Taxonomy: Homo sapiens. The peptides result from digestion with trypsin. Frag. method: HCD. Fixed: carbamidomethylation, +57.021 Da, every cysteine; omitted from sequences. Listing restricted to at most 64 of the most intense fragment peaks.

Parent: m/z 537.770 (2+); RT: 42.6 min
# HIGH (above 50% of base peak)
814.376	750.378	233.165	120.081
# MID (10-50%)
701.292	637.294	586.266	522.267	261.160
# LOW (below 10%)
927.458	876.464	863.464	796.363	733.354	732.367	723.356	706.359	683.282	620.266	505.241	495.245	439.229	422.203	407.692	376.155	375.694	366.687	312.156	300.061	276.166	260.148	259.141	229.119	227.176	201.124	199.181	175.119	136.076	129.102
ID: FILDM(ox)YTR
Match confidence: 99%
Matched intensity: 96%
Bond coverage: 7 of 7
Protein: Guanine nucleotide-binding protein subunit alpha-15 (GNA15, P30679)
Residues: 311-318
Protein's organism: Homo sapiens
Peak annotations: immonium F (120.081) | immonium Y (136.076) | y1+ (175.119) | internal IL-CO (199.181) | internal LD-CO (201.124) | internal IL (227.176) | internal LD (229.119) | a2+ (233.165) | y2-NH3+ (259.141) | b2+ (261.160) | y2+ (276.166) | y6-CH4SO++ (375.694) | internal LDM(ox) (376.155) | y6++ (407.692) | y3-NH3+ (422.203) | y3+ (439.229) | y4-CH4SO+ (522.267) | y4+ (586.266) | y5-CH4SO+ (637.294) | y5-H2O+ (683.282) | y5+ (701.292) | y6-CH4SO+ (750.378) | y6-H2O+ (796.363) | y6+ (814.376) | y7-CH4SO+ (863.464) | y7+ (927.458)